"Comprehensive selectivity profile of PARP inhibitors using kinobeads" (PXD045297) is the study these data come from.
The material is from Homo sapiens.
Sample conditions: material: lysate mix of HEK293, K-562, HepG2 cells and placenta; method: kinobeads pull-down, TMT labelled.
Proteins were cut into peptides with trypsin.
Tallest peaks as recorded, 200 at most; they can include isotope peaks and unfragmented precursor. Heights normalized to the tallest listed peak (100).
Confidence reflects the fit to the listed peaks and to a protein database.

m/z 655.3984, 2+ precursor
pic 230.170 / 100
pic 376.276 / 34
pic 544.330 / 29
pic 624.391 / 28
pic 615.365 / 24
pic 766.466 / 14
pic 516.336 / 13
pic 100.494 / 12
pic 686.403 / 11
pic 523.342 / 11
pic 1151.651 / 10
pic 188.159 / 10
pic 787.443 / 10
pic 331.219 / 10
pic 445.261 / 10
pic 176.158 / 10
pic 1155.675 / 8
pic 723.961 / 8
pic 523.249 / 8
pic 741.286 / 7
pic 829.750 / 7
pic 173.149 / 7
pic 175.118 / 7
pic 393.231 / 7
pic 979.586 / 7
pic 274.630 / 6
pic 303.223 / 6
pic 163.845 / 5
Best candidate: [+229.1629]-TNVAATFK[+229.1629] [99%]
Mods: a TMT 6/10/11-plex tag on the N-terminus and a TMT 6/10/11-plex tag on K8
Formula: C54[13C]8H102N12[15N]2O16
Precursor mass error: +1.2 ppm
Matched intensity: 73%
Bonds covered: 7 of 7
From protein: ATP-citrate synthase (ACLY, P53396)
Taxon: Homo sapiens
Neutral mass: 1308.782 Da
Interpreted peaks: {"230.17": "tag ion", "303.22": "a1", "331.22": "b1", "376.28": "y1", "445.26": "b2", "516.34": "a3", "523.34": "y2", "544.33": "b3", "615.37": "b4", "624.39": "y3", "686.40": "b5", "766.47": "y5", "787.44": "b6", "979.59": "y7"}